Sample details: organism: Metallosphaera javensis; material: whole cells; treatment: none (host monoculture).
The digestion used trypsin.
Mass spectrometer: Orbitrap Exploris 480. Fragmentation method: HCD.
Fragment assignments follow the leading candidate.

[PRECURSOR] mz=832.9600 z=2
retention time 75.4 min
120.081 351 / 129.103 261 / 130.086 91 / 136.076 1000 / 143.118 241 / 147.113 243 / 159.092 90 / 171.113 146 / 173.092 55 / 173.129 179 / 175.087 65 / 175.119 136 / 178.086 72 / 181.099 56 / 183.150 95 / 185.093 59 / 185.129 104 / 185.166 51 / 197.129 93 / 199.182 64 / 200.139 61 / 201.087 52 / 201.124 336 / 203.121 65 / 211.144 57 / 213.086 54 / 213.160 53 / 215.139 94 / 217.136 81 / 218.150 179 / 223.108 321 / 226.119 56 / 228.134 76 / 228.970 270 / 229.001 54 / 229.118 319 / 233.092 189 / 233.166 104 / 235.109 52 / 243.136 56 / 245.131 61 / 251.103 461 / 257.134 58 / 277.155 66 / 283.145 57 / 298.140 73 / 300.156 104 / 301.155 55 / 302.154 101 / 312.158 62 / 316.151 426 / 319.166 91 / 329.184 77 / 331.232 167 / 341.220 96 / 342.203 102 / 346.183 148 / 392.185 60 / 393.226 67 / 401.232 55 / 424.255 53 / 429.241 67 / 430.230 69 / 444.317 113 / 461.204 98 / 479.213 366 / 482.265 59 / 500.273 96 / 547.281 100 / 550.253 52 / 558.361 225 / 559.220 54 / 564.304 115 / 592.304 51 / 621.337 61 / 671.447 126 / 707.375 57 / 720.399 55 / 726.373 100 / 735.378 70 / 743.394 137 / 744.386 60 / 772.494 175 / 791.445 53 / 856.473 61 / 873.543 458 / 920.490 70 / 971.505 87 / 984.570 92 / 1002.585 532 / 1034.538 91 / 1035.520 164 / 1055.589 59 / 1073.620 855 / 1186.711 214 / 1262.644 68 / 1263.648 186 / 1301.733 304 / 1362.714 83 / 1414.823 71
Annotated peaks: 147.113: y1 | 218.150: y2 | 331.232: y3 | 444.317: y4 | 558.361: y5 | 671.447: y6 | 772.494: y7 | 873.543: y8 | 1002.585: y9 | 1073.620: y10 | 1186.711: y11 | 1301.733: y12 | 1414.823: y13 | 251.103: b2 | 479.213: b4 | 592.304: b5 | 129.103: y1-H2O | 130.086: y1-NH3 | 200.139: y2-H2O | 201.124: y2-NH3 | 984.570: y9-H2O | 233.092: b2-H2O | 461.204: b4-H2O | 223.108: a2 | 564.304: a5 | 173.092: internal AE-CO | 185.129: internal LA | 197.129: internal TI-H2O | 201.087: internal AE | 215.139: internal TI | 228.134: internal IN | 229.118: internal LD | 298.140: internal SLD-H2O | 300.156: internal DLA | 316.151: internal SLD | 329.184: internal TIN | 341.220: internal INL | 342.203: internal LDL | 430.230: internal TTIN | 136.076: imm Y
Proposed peptide: YSLDLAETTINLLAK
Posterior probability: 99%
Competing matches: -
Mods: none; Calculated mass: 1663.9033 Da; Mass error: +1.3 ppm; Explained intensity: 62%; Cleavages seen: 13 of 14; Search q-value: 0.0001
Probably co-isolated: AVMVDIDQAVIDFAR, charge 2, m/z 831.93; its peaks: 171.113: b2 | 175.119: y1 | 302.154: b3 | 393.226: y3 | 621.337: y5 | 791.445: y7 | 1262.644: y11